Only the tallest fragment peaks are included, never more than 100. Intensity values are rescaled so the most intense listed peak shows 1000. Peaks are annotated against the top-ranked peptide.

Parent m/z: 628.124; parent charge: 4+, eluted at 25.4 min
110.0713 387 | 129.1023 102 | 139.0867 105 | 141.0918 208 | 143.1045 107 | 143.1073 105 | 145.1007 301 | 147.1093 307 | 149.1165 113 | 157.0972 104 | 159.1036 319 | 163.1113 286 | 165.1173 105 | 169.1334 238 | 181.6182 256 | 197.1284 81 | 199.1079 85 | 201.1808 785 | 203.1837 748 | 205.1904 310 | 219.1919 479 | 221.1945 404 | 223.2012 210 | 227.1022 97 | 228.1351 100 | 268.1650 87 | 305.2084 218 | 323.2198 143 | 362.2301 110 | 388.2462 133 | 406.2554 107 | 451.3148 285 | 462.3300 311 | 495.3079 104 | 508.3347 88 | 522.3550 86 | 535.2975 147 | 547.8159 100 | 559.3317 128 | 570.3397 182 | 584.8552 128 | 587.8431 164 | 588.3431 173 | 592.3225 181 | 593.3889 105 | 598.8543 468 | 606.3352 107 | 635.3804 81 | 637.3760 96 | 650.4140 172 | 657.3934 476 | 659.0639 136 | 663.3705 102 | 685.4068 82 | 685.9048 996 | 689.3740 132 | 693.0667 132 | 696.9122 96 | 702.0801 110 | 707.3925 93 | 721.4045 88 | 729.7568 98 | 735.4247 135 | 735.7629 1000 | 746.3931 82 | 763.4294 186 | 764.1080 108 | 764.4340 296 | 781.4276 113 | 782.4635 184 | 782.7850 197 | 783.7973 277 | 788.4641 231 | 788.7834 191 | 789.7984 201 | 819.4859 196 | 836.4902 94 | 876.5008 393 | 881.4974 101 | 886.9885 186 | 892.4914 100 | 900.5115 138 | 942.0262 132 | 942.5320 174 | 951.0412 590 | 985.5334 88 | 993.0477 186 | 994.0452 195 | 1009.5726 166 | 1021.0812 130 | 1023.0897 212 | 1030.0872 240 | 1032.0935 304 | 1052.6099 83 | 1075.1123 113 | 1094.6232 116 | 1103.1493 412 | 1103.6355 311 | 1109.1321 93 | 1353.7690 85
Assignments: 451.31 [y(1)]; 522.36 [y(2)]; 593.39 [y(3)]; 876.50 [y(5)]; 1103.64 [y(7)]; 587.84 [y(8)++]; 637.38 [y(9)++]; 685.90 [y(10)++]; 635.38 [y(12)+++]; 659.06 [y(13)+++]; 1052.61 [y(14)++]; 702.08 [y(14)+++]; 406.26 [b(1)]; 535.30 [b(2)]; 606.34 [b(3)]; 707.39 [b(4)]; 570.34 [b(5)++]; 663.37 [b(13)+++]; 1030.09 [b(14)++]; 1353.77 [y(10)-NH3]; 689.37 [b(4)-H2O]; 1021.08 [b(14)-H2O++]; 305.21 [cleaved tag]; 588.34 [y(8)++ M+1]
Rank 1: (itraq8)-TEATK(itraq8)PVAARPE(cam)AAK(itraq8) (medium)
Precursor neutral mass: 2508.467 Da

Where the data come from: Organism of origin: Capra hircus. Digestion was done with trypsin. Measurements were performed with Q Exactive HF as the instrument.